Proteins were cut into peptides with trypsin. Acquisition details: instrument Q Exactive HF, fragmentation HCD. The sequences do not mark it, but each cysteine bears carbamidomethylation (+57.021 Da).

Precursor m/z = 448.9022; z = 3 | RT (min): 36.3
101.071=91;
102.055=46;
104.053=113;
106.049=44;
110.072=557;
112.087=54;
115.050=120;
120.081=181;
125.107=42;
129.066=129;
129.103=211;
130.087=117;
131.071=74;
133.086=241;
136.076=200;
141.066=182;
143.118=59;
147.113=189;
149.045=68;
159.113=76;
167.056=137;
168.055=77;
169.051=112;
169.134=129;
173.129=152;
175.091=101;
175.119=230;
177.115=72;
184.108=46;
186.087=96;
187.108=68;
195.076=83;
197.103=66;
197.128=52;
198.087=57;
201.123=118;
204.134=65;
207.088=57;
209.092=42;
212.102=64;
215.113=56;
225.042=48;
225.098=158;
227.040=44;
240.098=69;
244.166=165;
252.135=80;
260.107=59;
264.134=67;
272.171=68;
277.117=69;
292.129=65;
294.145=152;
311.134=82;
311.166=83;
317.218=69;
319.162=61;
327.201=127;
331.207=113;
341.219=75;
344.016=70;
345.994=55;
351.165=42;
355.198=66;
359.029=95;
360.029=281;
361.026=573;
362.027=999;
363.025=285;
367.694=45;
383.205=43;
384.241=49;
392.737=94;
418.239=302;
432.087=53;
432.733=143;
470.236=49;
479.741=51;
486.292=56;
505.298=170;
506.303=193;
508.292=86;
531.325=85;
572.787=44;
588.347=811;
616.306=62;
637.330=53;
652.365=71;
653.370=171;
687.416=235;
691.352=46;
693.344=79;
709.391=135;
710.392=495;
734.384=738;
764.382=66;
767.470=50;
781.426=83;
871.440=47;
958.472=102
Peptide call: LSSVSHPEYIGR
Confidence: 99%
Lower-ranked matches: none
Molecular formula: C59H93N17O19 | Calculated mass: 1343.6834 Da | Precursor error: +1.0 ppm | Intensity explained: 20% | Backbone bonds with an ion: 8 of 11
Explained peaks: 734.384 y6 | 110.072 Imm-H | 175.119 y1 | 136.076 Imm-Y | 173.129 a2 | 201.123 b2 | 958.472 y8 | 508.292 y4 | 616.306 y11^2+ | 215.113 y2-NH3 | 112.087 Imm-R-NH3 | 637.330 y5 | 479.741 y8^2+ | 871.440 y7 | 102.055 Imm-E | 367.694 y6^2+ | 572.787 y10^2+